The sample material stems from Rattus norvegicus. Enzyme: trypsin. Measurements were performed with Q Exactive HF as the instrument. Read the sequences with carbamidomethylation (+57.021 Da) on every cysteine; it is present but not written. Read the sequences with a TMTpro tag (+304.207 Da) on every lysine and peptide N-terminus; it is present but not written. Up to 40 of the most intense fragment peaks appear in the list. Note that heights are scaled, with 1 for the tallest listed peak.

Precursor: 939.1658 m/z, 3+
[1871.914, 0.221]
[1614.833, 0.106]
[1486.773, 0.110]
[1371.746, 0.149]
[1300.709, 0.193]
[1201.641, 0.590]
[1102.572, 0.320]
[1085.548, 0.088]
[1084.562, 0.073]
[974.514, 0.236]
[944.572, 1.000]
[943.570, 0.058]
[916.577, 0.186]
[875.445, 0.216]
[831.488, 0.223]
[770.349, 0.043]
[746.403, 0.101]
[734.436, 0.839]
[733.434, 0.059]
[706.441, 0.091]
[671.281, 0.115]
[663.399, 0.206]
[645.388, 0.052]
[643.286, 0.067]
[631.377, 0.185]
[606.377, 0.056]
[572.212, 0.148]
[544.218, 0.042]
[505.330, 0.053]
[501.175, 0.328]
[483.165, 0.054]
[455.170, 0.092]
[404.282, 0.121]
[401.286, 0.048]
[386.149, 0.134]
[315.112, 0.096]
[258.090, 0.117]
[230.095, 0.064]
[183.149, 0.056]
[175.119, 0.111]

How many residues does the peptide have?
The peptide is 24 residues long.

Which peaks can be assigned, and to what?
b7 944.572
b5 734.436
internal PCGAD 501.175
y9 1102.572
y8 974.514
b6 831.488
y17 1871.914
y7 875.445
b4 663.399
y11 1300.709
a7 916.577
y5 631.377
y12 1371.746
internal PCGADA 572.212
internal PCGA 386.149
b1 404.282
internal PC 258.090
y1 175.119
y13 1486.773
b14 1614.833
y6 746.403
internal PCG 315.112
a5 706.441
y9-NH3 1085.548
y9-H2O 1084.562
internal PC-CO 230.095
b3 606.377
b2 505.330
b4-H2O 645.388
y3 401.286

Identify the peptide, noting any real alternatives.
VTTGAPIPCGADAVVQVEDTELIR (0.99)

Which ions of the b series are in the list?
b1, b2, b3, b4, b5, b6, b7 and b14.

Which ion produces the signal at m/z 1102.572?
Assignment for m/z 1102.572: y9, i.e. the last 9 residues (QVEDTELIR), charge 1+.

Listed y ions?
y1, y3, y5, y6, y7, y8, y9, y11, y12, y13 and y17.

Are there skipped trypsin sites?
Zero missed sites.